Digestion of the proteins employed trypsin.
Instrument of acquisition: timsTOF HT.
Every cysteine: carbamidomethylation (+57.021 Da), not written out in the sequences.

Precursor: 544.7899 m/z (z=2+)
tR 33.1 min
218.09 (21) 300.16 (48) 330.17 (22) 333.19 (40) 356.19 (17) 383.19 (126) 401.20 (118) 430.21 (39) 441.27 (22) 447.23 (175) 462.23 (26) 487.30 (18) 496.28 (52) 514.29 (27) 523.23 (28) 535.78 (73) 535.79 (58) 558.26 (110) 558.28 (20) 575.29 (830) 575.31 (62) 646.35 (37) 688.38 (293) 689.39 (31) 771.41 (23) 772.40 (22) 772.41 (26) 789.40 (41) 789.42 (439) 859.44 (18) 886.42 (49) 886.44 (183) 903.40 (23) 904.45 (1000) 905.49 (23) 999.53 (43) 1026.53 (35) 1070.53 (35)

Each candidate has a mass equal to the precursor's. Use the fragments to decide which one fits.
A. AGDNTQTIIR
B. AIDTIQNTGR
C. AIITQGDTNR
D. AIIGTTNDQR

B. b and y ions matched: 0 for A, 9 for B, 1 for C and 1 for D.

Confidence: 0.99
Annotated peaks: 333.19 [y3] | 447.23 [y4] | 575.29 [y5] | 688.38 [y6] | 789.42 [y7] | 904.45 [y8] | 300.16 [b3] | 401.20 [b4] | 514.29 [b5] | 430.21 [y4-NH3] | 558.26 [y5-NH3] | 771.41 [y7-H2O] | 772.40 [y7-NH3] | 886.44 [y8-H2O] | 999.53 [y9-H2O] | 383.19 [b4-H2O] | 496.28 [b5-H2O] | 535.78 [precursor-H2O++]